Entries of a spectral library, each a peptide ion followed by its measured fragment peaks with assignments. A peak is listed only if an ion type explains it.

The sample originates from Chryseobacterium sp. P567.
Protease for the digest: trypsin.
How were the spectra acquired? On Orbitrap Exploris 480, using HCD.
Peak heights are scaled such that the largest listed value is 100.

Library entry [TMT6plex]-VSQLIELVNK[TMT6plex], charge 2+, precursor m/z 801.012
<pre>
m=230.1699 i=100 <cleaved tag>
m=301.2434 i=22 <a1>
m=329.1839 i=3 <internal-SQL>
m=329.2383 i=32 <b1>
m=356.2180 i=1 <internal-LIE>
m=376.2754 i=25 <y1>
m=388.2758 i=1 <a2>
m=416.2723 i=11 <b2>
m=473.2924 i=3 <y2-NH3>
m=490.3182 i=28 <y2>
m=516.3335 i=7 <a3>
m=526.3188 i=3 <b3-H2O>
m=544.3284 i=26 <b3>
m=589.3867 i=16 <y3>
m=629.4184 i=7 <a4>
m=657.4130 i=25 <b4>
m=702.4707 i=14 <y4>
m=742.4988 i=3 <a5>
m=770.4971 i=15 <b5>
m=813.5042 i=2 <y5-H2O>
m=831.5117 i=16 <y5>
m=899.5381 i=22 <b6>
m=900.5408 i=23 <b6 iso1>
m=944.5969 i=12 <y6>
m=945.5996 i=14 <y6 iso1>
m=984.6281 i=1 <a7>
m=1012.6235 i=13 <b7>
m=1057.6820 i=6 <y7>
m=1111.6930 i=7 <b8>
m=1185.7424 i=2 <y8>
m=1225.7354 i=2 <b9>
m=1255.7538 i=2 <y9-NH3>
m=1256.7555 i=2 <y9-NH3 iso1>
m=1272.7714 i=7 <y9>
</pre>
Confidence: probable, 90%

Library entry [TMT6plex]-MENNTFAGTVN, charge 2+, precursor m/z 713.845
<pre>
m=120.0806 i=100 <imm(F)>
m=133.0606 i=36 <y1>
m=141.0658 i=4 <internal-GT-H2O>
m=159.0763 i=6 <internal-GT>
m=173.1282 i=12 <internal-TV-CO>
m=191.1177 i=3 <internal-FA-CO>
m=201.1232 i=8 <internal-TV>
m=212.1028 i=18 <internal-AGT-H2O>
m=215.1024 i=6 <y2-NH3>
m=219.1127 i=7 <internal-FA>
m=221.1280 i=3 <internal-TF-CO>
m=230.1132 i=6 <internal-AGT>
m=230.1699 i=25 <cleaved tag>
m=232.1289 i=24 <y2>
m=240.1339 i=12 <internal-GTV-H2O>
m=249.1228 i=2 <internal-TF>
m=258.1445 i=2 <internal-GTV>
m=333.2156 i=3 <a1>
m=361.2103 i=13 <b1>
m=462.2574 i=2 <a2>
m=490.2527 i=16 <b2>
m=604.2955 i=24 <b3>
m=690.3430 i=8 <a4>
m=718.3384 i=51 <b4>
m=791.3903 i=19 <a5>
m=801.3741 i=45 <b5-H2O>
m=819.3846 i=98 <b5>
m=938.4554 i=16 <a6>
m=948.4413 i=9 <b6-H2O>
m=949.4273 i=6 <b6-NH3>
m=966.4536 i=46 <b6>
m=1009.4952 i=6 <a7>
m=1020.4609 i=3 <b7-NH3>
m=1037.4905 i=28 <b7>
m=1094.5111 i=24 <b8>
m=1167.5653 i=6 <a9>
m=1177.5493 i=37 <b9-H2O>
m=1195.5609 i=8 <b9>
</pre>
Confidence: secure, 99%

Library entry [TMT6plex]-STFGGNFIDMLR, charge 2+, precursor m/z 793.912
<pre>
m=112.0867 i=5 <imm(R-NH3)>
m=120.0806 i=45 <imm(F)>
m=158.0924 i=11 <y1-NH3>
m=175.1188 i=71 <y1>
m=217.1369 i=6 <internal-ML-CO>
m=219.0793 i=3 <internal-DM-CO>
m=229.0933 i=3 <internal-GGN>
m=230.1700 i=93 <cleaved tag>
m=245.1317 i=5 <internal-ML>
m=247.0745 i=5 <internal-DM>
m=271.1760 i=14 <y2-NH3>
m=288.2028 i=5 <y2>
m=289.2074 i=13 <a1>
m=317.2021 i=26 <b1>
m=360.1584 i=3 <internal-IDM>
m=376.1869 i=4 <internal-FID>
m=390.2555 i=9 <a2>
m=400.2378 i=3 <b2-H2O>
m=402.2183 i=5 <y3-NH3>
m=418.2499 i=19 <b2>
m=419.2434 i=100 <y3>
m=517.2431 i=6 <y4-NH3>
m=534.2687 i=9 <y4>
m=537.3231 i=9 <a3>
m=565.3181 i=18 <b3>
m=622.3394 i=11 <b4>
m=647.3541 i=4 <y5>
m=679.3623 i=12 <b5>
m=784.9070 i=18 <precursor-H2O++>
m=891.4374 i=4 <y7-NH3>
m=908.4585 i=3 <y7>
m=912.4753 i=11 <a7>
m=940.4708 i=38 <b7>
m=965.4821 i=7 <y8>
m=1022.5073 i=24 <y9>
m=1025.5668 i=3 <a8>
m=1053.5607 i=10 <b8>
m=1150.5670 i=3 <b9-H2O>
m=1151.5519 i=6 <b9-NH3>
m=1168.5820 i=69 <b9>
m=1270.6237 i=20 <y11>
m=1299.6223 i=12 <b10>
</pre>
Confidence: secure, 99%

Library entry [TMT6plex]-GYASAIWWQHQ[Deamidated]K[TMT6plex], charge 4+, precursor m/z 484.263
<pre>
m=110.0710 i=25 <imm(H)>
m=136.0757 i=6 <imm(Y)>
m=141.0655 i=3 <internal-AS-H2O>
m=159.0771 i=3 <internal-AS>
m=159.0915 i=100 <imm(W)>
m=230.1700 i=22 <cleaved tag>
m=266.1242 i=3 <internal-QH>
m=267.1082 i=5 <internal-HQ[Deamidated]>
m=272.1755 i=8 <internal-IW-CO>
m=287.1914 i=19 <b1>
m=300.1701 i=10 <internal-IW>
m=315.1444 i=8 <internal-WQ>
m=321.6919 i=52 <y3++>
m=345.1707 i=18 <internal-WW-CO>
m=371.2079 i=3 <internal-AIW>
m=373.1658 i=14 <internal-WW>
m=376.2755 i=50 <y1>
m=377.2083 i=36 <y4-NH3++>
m=385.7211 i=11 <y4++>
m=422.2599 i=22 <a2>
m=450.2545 i=65 <b2>
m=452.2040 i=4 <internal-WQH>
m=470.2474 i=19 <y5-NH3++>
m=478.7608 i=40 <y5++>
m=486.2501 i=3 <internal-IWW>
m=487.3076 i=6 <y2-H2O>
m=493.2965 i=16 <a3>
m=501.2241 i=6 <internal-WWQ>
m=505.3179 i=71 <y2>
m=521.2915 i=57 <b3>
m=563.2872 i=26 <y6-NH3++>
m=571.8004 i=51 <y6++>
m=580.3287 i=16 <a4>
m=590.3128 i=63 <b4-H2O>
m=608.3234 i=81 <b4>
m=628.3426 i=13 <y7++>
m=638.2816 i=2 <internal-WWQH>
m=642.3764 i=89 <y3>
m=651.3651 i=29 <a5>
m=661.3494 i=22 <b5-H2O>
m=663.8604 i=4 <y8++>
m=679.3605 i=91 <b5>
m=707.3763 i=2 <y9++>
m=752.4235 i=9 <y4-H2O>
m=753.4081 i=21 <y4-NH3>
m=764.4501 i=2 <a6>
m=770.4344 i=33 <y4>
m=774.4332 i=3 <b6-H2O>
m=792.4431 i=15 <b6>
m=956.5126 i=13 <y5>
</pre>
Confidence: secure, 99%